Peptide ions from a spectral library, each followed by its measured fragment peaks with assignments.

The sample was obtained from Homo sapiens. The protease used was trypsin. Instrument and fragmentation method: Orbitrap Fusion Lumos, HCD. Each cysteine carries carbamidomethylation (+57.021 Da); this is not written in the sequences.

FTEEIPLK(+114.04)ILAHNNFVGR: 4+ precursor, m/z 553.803
<peaks>
176.106  22%
178.207  13%
178.227  12%
183.149  5% (internal IP-CO)
203.102  6% (internal TE-CO)
211.144  4% (internal IP)
213.086  4% (internal TE-H2O)
215.139  4%
221.128  26% (a2)
231.097  17% (internal TE)
232.139  4% (y2)
241.082  8% (internal EE-H2O)
249.123  9% (b2)
259.092  22% (internal EE)
331.210  5% (y3)
360.142  26% (internal TEE)
372.173  5%
422.214  15% (y7²⁺)
442.587  3%
453.283  15% (internal PLK(+114.04))
457.733  11% (y8²⁺)
461.593  5% (y11³⁺)
473.226  5% (internal TEEI)
478.280  6% (y4)
489.197  5% (b4-H2O)
493.627  5%
507.209  22% (b4)
512.630  4%
512.971  6%
514.276  17% (y9²⁺)
525.966  8%
531.639  60% (y13³⁺)
545.264  5%
566.367  10% (internal IPLK(+114.04))
570.818  23% (y10²⁺)
592.313  13% (y5)
593.304  5%
602.286  8% (b5-H2O)
610.808  3%
620.293  9% (b5)
649.697  5%
651.350  4%
665.346  6%
679.461  4%
683.374  4% (y11-NH3²⁺)
691.886  29% (y11²⁺)
706.365  21% (y6)
717.342  6% (b6)
739.939  6%
740.426  5%
748.424  12% (y12²⁺)
750.485  6% (internal PLK(+114.04)ILA)
768.450  7%
788.444  9% (y13-NH3²⁺)
796.955  100% (y13²⁺)
843.424  15% (y7)
845.451  4%
853.493  8% (y14²⁺)
878.448  5%
887.547  4%
914.459  25% (y8)
918.018  9% (y15²⁺)
1027.540  15% (y9)
1140.631  9% (y10)
</peaks>
Chance of being right: 99%

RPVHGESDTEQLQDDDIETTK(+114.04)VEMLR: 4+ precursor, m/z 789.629
<peaks>
175.118  10% (y1)
178.215  100%
181.684  7%
228.827  6%
281.191  8%
311.972  8%
362.273  7%
382.190  7% (b7²⁺)
439.714  10% (b8²⁺)
481.229  13% (b9-H2O²⁺)
548.283  9% (y4)
554.757  18% (b10²⁺)
592.262  7%
618.784  41% (b11²⁺)
647.362  15% (y5)
675.316  10% (b12²⁺)
676.336  12%
739.358  9% (b13²⁺)
783.064  7%
878.418  10% (b8)
894.910  8% (y14-H2O²⁺)
903.938  10% (y14²⁺)
911.909  10% (b16²⁺)
912.382  11%
960.975  12%
990.539  8% (y7)
1032.951  8% (b18²⁺)
1091.591  20% (y8)
1108.487  14% (b10)
1220.635  21% (y9)
1221.622  10%
1332.029  9%
1895.164  7%
</peaks>
Chance of being right: 99%